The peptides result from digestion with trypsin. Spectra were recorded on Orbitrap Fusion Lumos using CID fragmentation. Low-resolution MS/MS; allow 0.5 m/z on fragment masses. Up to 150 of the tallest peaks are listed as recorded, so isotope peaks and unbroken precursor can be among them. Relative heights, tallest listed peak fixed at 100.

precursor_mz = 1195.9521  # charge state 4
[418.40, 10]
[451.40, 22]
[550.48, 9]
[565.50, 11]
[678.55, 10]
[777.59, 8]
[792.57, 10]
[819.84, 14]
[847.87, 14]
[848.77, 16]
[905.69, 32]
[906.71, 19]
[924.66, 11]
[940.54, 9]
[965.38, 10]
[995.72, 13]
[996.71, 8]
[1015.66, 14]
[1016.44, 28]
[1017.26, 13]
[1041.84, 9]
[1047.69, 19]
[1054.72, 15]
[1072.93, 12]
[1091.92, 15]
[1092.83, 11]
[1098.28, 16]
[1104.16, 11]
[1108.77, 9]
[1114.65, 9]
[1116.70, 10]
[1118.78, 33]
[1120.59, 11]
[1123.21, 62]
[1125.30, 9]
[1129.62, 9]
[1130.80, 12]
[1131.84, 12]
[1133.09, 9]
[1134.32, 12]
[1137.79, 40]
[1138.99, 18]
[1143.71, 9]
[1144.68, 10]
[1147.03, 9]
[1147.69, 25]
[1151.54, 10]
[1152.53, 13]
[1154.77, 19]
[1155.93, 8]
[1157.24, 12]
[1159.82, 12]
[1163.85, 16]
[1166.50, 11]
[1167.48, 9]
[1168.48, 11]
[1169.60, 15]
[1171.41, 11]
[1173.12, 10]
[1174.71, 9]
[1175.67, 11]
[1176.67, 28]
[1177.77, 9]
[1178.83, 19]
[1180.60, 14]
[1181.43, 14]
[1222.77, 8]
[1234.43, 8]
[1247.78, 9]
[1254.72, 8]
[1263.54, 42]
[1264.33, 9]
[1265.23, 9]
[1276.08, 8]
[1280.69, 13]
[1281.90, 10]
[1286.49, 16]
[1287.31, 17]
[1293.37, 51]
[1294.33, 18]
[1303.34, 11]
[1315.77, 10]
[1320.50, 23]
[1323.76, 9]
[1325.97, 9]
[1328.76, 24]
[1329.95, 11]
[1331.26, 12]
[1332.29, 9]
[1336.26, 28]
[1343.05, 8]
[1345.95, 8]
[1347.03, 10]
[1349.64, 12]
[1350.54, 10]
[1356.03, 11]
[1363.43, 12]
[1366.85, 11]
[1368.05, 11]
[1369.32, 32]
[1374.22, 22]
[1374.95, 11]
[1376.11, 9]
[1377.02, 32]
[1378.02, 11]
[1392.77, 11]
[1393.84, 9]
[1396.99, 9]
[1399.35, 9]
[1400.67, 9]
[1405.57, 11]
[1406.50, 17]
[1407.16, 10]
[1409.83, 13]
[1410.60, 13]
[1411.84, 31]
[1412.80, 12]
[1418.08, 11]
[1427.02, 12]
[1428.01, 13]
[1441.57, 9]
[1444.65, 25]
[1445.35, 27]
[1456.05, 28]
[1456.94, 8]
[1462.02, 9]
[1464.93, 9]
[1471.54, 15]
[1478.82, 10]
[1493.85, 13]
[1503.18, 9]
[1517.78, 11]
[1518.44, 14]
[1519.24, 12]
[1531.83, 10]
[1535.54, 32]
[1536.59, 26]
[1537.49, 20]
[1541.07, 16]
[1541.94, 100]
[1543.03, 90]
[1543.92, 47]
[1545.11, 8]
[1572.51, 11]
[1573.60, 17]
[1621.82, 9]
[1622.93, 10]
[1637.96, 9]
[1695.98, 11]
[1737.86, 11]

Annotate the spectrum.
451.40 [y1 +K[+304.2071]], 550.48 [y2 +V], 777.59 [y4 +NL], 924.66 [y5 +F], 995.72 [y6 +A], 1428.01 [y7 +K[+304.2071]], 1541.07 [y8 +L], 418.40 [b1 +[+304.2071]-L], 565.50 [b2 +F], 678.55 [b3 +I], 792.57 [b5 +GG], 905.69 [b6 +L], 1116.70 [b8 +PN], 1392.77 [b10 +YL], 1621.82 [b12 +ND], 1263.54 [b17++], 1427.02 [b20++ +LLT], 1572.51 [b23++ +SFG], 1637.96 [y9 or y21++], 906.71 [b6 M+1], 996.71 [y6 M+1], 1393.84 [b10 M+1], 1622.93 [b12 M+1]

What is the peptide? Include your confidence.
[+304.2071]-LFIGGLPNYLNDDQVK[+304.2071]ELLTSFGPLK[+304.2071]AFNLVK[+304.2071]
Estimated confidence: 0.99

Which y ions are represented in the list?
y1, y2, y4, y5, y6, y7 and y8.

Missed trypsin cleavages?
2 in total, after K16 and K26.

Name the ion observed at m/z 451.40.
m/z 451.40: y1, the last residue (K), charge 1+.